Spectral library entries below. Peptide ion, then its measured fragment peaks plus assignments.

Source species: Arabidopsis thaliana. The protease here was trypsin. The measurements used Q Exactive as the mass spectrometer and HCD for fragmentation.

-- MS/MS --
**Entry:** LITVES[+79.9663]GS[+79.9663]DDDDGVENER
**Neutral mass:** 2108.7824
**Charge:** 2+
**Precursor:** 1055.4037
#Ion m/z	I(rel)	annotation
897.406	100
579.274	86
1025.465	80
1006.401	79	precursor-H3PO4²⁺
707.333	59
226.253	57
547.247	49	y4
703.337	42	y6
328.223	37	b3
893.325	37	y16-H3PO4²⁺
175.119	31	y1
363.199	30
957.421	29
227.175	29	b2
199.181	28	a2
478.226	28
310.212	27	b3-H2O
173.129	27
871.343	26
201.123	26
418.204	26	y3
262.151	24
844.339	23
1008.444	21
504.230	20
409.280	20	b4-H2O
1487.554	20
1456.482	19	y13-H3PO4
1567.508	19
818.363	19	y7
880.387	18
942.403	16
933.392	14	y8
513.236	14
1358.510	14
514.212	14
1586.582	13
743.285	13
226.237	13
1048.408	13
997.393	13
1469.565	13
1124.539	12
1046.888	12	precursor-NH3²⁺
1585.506	12
1047.402	11
174.055	11
304.162	11	y2
842.802	11	y15-H3PO4²⁺
628.259	11
943.394	11
1354.606	11
204.087	11
1040.375	11
841.262	10
1163.453	10	y10
272.172	10
162.076	10
1568.546	10
942.817	10
385.172	10
461.115	10	internal DDDD
187.108	9
1289.495	9	y12-H3PO4
854.322	9
948.413	9
925.362	8
612.192	8
969.323	8
427.292	8	b4
1023.421	8
879.400	8
319.140	8
228.135	8
1239.568	8
793.817	8
556.336	7	b5
853.335	7
884.817	7
1687.675	7
314.098	7
330.166	7	internal TVE
1023.780	7
673.197	7
725.282	7
1665.504	7	y14-H2O
1785.651	7	y16-H3PO4
231.061	7
1155.386	7
788.225	7
690.305	7
1554.463	7	y13
543.169	7
443.251	7	internal ITVE
689.323	7
953.932	6
793.268	6	y14-H3PO4²⁺
1072.265	6
625.355	6	b6-H3PO4
186.076	6
Match confidence: almost certain, 99%